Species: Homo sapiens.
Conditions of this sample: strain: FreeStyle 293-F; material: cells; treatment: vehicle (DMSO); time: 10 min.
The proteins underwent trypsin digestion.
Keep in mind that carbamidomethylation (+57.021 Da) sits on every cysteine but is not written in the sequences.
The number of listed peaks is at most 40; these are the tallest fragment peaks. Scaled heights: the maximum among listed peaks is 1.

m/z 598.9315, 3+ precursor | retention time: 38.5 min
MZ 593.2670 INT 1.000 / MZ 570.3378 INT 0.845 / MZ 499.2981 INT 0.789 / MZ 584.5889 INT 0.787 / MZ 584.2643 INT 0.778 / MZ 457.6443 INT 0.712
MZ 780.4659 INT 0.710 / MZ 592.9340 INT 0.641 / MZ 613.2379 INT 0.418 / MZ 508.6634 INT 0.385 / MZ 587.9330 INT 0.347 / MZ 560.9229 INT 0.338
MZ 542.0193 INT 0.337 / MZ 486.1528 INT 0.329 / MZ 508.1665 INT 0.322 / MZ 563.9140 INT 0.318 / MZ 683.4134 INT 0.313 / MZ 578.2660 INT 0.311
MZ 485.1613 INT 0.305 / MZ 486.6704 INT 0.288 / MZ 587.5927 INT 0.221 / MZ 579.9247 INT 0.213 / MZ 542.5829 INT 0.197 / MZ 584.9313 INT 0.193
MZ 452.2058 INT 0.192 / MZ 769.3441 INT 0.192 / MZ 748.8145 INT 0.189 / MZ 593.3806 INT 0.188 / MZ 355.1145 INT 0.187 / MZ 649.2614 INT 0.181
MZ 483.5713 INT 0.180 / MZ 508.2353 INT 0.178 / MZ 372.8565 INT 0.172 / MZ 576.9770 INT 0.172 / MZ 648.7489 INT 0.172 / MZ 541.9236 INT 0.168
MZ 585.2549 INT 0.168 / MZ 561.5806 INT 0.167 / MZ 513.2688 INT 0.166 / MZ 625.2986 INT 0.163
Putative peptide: GGGSQDSSAETPLAGGLPR and a calcium ion in place of two protons (+37.947 Da), position not fixed by the fragments (prob. 0.40)
Observed mass: 1793.773 Da
Annotated peaks: y5 = 499.30; y6 = 570.34; y7 = 683.41; y8 = 780.47; y17+++ = 560.92; y18+++ = 579.92; b6-NH3 = 485.16; p-H2O+++ = 592.93; p-NH3+++ = 593.27